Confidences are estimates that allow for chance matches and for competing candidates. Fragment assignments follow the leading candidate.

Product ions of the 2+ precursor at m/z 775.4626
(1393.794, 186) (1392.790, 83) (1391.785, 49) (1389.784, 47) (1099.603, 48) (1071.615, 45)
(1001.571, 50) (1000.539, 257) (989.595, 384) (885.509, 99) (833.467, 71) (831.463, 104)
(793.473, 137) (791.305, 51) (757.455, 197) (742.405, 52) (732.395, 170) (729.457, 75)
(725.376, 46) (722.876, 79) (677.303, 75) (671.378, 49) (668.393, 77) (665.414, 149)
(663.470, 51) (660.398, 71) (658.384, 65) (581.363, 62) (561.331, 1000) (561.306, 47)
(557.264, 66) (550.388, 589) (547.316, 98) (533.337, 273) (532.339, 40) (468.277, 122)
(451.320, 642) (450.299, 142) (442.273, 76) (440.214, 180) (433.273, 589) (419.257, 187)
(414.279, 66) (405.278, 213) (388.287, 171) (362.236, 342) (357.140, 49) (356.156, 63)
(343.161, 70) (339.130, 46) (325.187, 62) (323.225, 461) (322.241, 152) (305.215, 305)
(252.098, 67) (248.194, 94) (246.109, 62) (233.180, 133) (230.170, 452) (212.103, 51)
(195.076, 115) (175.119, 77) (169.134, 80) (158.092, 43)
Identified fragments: 561.331 b3; 451.320 y1; 433.273 b2; 550.388 y2; 989.595 y6; 362.236 b1; 305.215 cleaved tag; 533.337 a3; 1000.539 b7; 405.278 a2; 757.455 b5; 440.214 PVQD internal; 665.414 y3; 793.473 y4; 885.509 b6; 729.457 a5; 343.161 VQD internal; 658.384 b4; 325.187 QPV internal; 1099.603 b8; 1071.615 a8
Best hit: (tmtpro)-GAQPVQDVK(tmtpro), probability 0.99
Calculated monoisotopic mass: 1548.9121 Da | Precursor mass error: -0.9 ppm | Backbone bonds with an ion: 8 of 8 | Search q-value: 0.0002 | Source protein: Rab9 effector protein with kelch motifs (Rabepk, Q4V8F4)

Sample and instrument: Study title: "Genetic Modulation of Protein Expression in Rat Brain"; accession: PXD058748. organism=Rattus norvegicus. The digest was prepared with trypsin. The instrument in this experiment was Orbitrap Fusion; ions were fragmented by HCD.